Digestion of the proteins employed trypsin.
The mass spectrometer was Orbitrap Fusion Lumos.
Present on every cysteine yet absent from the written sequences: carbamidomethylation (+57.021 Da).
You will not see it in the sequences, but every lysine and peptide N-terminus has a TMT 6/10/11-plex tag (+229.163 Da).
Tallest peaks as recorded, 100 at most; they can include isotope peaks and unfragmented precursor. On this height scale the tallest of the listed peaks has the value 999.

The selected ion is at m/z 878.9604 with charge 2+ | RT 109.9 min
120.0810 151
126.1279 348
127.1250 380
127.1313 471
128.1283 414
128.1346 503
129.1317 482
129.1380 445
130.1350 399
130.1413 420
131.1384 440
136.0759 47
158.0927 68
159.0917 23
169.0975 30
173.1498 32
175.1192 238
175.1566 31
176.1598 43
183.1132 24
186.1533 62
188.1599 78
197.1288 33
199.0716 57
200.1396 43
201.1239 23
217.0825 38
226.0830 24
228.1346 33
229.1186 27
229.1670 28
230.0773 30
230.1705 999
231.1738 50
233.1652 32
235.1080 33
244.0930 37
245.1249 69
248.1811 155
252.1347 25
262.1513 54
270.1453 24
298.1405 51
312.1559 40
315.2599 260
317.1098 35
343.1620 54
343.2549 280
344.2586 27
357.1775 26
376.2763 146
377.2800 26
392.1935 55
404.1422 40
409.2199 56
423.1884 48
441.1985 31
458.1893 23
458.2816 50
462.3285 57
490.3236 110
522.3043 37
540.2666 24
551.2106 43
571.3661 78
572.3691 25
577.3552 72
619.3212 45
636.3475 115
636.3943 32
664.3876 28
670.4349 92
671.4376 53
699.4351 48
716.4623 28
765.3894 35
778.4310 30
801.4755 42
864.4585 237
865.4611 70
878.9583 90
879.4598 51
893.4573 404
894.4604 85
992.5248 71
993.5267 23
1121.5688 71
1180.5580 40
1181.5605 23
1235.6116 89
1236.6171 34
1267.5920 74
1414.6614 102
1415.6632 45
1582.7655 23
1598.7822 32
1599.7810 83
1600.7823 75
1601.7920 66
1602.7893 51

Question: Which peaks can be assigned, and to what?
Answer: 120.0810 imm(F) | 126.1279 reporter | 127.1250 reporter | 127.1313 reporter | 128.1283 reporter | 128.1346 reporter | 129.1317 reporter | 129.1380 reporter | 130.1350 reporter | 130.1413 reporter | 131.1384 reporter | 158.0927 y1-NH3 | 175.1192 y1 | 200.1396 internal-NI-CO | 201.1239 internal-VE-CO | 226.0830 internal-EN-H2O | 228.1346 internal-NI | 229.1186 internal-VE | 230.0773 internal-ND | 230.1705 cleaved tag | 231.1738 cleaved tag isotope | 235.1080 internal-FS | 244.0930 internal-EN | 245.1249 y2-NH3 | 262.1513 y2 | 315.2599 a1 | 317.1098 internal-SND | 343.1620 internal-VEN | 343.2549 b1 | 344.2586 b1 isotope | 357.1775 internal-ENI | 392.1935 y3-NH3 | 404.1422 internal-SSND | 409.2199 y3 | 458.1893 internal-NDVE | 462.3285 a2 | 490.3236 b2 | 522.3043 y4 | 577.3552 b3 | 619.3212 y5-NH3 | 636.3475 y5 | 636.3943 a4 | 664.3876 b4 | 765.3894 y6 | 778.4310 b5 | 864.4585 y7 | 865.4611 a6 | 878.9583 precursor++ | 879.4598 precursor++ isotope | 893.4573 b6 | 894.4604 b6 isotope | 992.5248 b7 | 993.5267 b7 isotope | 1121.5688 b8 | 1180.5580 y10 | 1181.5605 y10 isotope | 1235.6116 b9 | 1236.6171 b9 isotope | 1267.5920 y11 | 1414.6614 y12 | 1415.6632 y12 isotope

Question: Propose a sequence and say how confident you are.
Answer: LFSSNDVENIFSR
Certainty: 0.99
Close rivals: nothing close

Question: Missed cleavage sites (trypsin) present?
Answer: Missed cleavages: none.